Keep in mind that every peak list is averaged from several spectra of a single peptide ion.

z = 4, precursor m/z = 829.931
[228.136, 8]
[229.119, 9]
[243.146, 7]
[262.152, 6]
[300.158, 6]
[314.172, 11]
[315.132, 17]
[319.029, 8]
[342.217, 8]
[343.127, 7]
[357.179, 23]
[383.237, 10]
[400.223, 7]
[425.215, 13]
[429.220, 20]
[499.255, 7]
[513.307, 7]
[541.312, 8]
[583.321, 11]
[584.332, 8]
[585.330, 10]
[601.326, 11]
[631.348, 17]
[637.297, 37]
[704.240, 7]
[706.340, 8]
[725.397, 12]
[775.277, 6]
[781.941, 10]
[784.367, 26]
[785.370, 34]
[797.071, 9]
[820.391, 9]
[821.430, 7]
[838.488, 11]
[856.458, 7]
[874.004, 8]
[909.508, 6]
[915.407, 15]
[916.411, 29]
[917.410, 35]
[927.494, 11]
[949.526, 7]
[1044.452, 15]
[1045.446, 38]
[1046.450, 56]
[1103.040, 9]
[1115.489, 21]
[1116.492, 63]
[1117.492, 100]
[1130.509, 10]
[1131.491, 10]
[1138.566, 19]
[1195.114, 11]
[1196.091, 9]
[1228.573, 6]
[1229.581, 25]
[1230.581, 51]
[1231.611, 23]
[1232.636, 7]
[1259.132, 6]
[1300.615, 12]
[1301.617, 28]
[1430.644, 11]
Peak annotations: 262.152 [y(2)+]; 425.215 [y(3)+]; 637.297 [y(5)+]; 784.367 [y(6)+]; 915.407 [y(7)+]; 1044.452 [y(8)+]; 1115.489 [y(9)+]; 1228.573 [y(10)+]; 1259.132 [y(21)++]; 228.136 [b(2)+]; 513.307 [b(5)+]
ID: VQLTATVSENQLGQR(+36.08)LDQALAEMFPDYSR (90%)
Intensity explained: 15% | Backbone bonds with an ion: 11 of 28 | Organism: Escherichia coli

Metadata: The sample material stems from Escherichia coli. The method of fragmentation was HCD.